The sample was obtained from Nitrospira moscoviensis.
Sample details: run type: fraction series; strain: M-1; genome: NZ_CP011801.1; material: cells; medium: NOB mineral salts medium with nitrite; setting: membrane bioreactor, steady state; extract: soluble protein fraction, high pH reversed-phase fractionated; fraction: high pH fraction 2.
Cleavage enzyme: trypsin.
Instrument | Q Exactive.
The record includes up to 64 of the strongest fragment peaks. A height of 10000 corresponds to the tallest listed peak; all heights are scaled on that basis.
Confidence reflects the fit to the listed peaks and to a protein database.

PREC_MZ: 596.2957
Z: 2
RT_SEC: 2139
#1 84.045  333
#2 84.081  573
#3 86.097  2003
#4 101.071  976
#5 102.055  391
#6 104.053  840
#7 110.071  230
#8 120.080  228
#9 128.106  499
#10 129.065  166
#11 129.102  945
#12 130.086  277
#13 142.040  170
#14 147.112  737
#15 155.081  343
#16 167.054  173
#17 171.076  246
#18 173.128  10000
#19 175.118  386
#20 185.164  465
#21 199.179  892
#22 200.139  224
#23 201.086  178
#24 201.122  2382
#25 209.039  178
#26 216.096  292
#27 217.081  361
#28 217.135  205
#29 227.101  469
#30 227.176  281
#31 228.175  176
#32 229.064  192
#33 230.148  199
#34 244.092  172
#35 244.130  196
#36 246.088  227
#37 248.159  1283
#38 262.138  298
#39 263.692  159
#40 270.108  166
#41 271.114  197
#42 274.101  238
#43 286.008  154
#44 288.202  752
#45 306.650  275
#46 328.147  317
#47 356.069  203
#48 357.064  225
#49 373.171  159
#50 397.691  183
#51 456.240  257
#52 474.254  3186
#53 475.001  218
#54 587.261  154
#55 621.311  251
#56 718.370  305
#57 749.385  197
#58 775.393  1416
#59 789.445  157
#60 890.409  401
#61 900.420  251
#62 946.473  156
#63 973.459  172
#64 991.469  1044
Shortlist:
  TVTDGPFPETK [0.99]
PTMs: none
Molecular formula: C53H82N12O19
Calculated monoisotopic mass: 1190.5819 Da
Error: -4.3 ppm
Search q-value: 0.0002
Source protein: YCII-related domain-containing protein (NITMOv2_0432, A0A0K2G7D6)
Annotated peaks: y1 (147.112) | y2 (248.159) | y4 (474.254) | y6 (718.370) | y7 (775.393) | y9 (991.469) | b2 (201.122) | y1-H2O (129.102) | y1-NH3 (130.086) | y2-H2O (230.148) | y4-H2O (456.240) | y9-H2O (973.459) | a2 (173.128) | internal GP (155.081) | internal TD (217.081) | internal PE (227.101) | internal DGP (270.108) | internal TDG (274.101) | internal PET (328.147) | internal VTDG (373.171) | E-H2O immonium (84.045) | K-NH3 immonium (84.081) | E immonium (102.055) | F immonium (120.080)